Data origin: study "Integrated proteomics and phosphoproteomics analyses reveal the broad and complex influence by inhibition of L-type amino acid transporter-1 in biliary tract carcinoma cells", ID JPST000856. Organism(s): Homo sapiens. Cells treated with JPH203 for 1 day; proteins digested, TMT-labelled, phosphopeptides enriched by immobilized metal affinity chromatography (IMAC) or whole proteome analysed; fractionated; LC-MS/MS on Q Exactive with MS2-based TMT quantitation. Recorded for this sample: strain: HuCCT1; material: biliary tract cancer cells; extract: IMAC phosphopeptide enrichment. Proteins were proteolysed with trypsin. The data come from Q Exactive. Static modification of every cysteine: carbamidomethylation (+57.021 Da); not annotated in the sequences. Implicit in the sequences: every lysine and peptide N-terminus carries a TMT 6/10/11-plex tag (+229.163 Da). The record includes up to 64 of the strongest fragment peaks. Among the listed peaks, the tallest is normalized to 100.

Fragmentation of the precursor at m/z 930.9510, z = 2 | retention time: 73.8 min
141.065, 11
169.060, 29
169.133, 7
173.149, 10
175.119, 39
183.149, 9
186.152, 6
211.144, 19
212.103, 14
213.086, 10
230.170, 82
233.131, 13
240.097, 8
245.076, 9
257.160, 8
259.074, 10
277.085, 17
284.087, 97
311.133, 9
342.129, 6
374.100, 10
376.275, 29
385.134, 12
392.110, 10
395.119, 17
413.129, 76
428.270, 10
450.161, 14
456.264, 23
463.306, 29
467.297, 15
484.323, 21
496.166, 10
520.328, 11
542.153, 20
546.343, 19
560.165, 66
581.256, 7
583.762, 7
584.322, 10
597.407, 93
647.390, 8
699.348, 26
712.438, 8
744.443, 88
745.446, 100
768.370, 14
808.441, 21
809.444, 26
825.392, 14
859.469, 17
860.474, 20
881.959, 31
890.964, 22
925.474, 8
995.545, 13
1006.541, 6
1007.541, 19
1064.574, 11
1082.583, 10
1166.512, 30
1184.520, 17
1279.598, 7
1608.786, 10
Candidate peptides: {"PEQDS(ph)GPEDLPLVR": "very strong"}
Modified residues: phosphorylation on S5; Theoretical neutral mass: 1859.8869 Da; Error: +0.3 ppm; Intensity explained: 32%; Source protein: Retinoblastoma-associated protein (RB1, P06400); Protein positions: 33-46; Species: Homo sapiens; Measured neutral mass: 1859.887 Da; Cleavage: one end was not made by the enzyme
Annotated peaks: 175.12 [y1] | 484.32 [y4] | 597.41 [y5] | 712.44 [y6] | 995.55 [y9] | 456.26 [b2] | 584.32 [b3] | 699.35 [b4] | 257.16 [y2-NH3] | 467.30 [y4-NH3] | 1064.57 [y10-H3PO4] | 768.37 [b5-H3PO4] | 825.39 [b6-H3PO4] | 1166.51 [b9-H3PO4] | 1279.60 [b10-H3PO4] | 428.27 [a2] | 881.96 [precursor-H3PO4 2+] | 342.13 [internal PED] | 230.17 [tag ion]